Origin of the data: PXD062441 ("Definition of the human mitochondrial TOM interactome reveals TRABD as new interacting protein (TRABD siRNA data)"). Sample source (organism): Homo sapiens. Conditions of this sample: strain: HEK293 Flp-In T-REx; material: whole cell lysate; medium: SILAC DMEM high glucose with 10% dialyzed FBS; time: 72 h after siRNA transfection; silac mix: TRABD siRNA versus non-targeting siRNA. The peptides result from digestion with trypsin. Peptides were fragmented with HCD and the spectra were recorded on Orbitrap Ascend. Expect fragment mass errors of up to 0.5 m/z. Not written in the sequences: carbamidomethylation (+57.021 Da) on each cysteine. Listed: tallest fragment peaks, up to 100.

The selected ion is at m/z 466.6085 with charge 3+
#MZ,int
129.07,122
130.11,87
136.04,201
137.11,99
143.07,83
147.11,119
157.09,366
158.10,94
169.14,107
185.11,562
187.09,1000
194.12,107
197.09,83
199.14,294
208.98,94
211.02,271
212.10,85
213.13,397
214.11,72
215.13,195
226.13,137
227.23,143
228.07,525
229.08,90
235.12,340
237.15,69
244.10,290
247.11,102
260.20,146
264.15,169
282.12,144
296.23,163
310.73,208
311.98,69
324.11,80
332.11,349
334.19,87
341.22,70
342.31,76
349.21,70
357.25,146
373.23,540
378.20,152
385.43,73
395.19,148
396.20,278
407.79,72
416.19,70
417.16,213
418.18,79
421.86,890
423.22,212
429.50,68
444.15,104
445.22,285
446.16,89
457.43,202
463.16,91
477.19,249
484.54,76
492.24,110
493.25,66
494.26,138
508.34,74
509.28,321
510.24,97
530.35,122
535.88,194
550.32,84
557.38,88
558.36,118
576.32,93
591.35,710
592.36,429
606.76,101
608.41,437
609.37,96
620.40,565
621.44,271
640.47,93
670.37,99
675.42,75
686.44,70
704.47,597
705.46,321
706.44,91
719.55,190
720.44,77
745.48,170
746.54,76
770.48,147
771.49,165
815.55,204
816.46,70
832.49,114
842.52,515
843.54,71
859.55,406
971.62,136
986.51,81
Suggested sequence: TLIVEPHVIPNR[+10.0083] (high, 99%)
Modifications: a heavy SILAC label on R12
Calculated mass: 1396.8066 Da
Precursor mass error: -2.1 ppm
Bonds covered: 9 of 11
Taxon: Homo sapiens
Neutral mass: 1396.804 Da
Residues whose order the peaks leave open: T1-L2, V4-E5
Ion assignments: y1 at 185.11, y3 at 396.20, y4 at 509.28, y5 at 608.41, y6 at 745.48, y6^2 at 373.23, y7 at 842.52, y7^2 at 421.86, y9^2 at 535.88, b2 at 215.13, b8^2 at 445.22, b10^2 at 550.32, y2-NH3 at 282.12, y3-H2O at 378.20, y4-NH3 at 492.24, y5-NH3 at 591.35, b2-H2O at 197.09, a2 at 187.09, y4+i at 510.24, y5+i at 609.37, y6+i at 746.54, y7+i at 843.54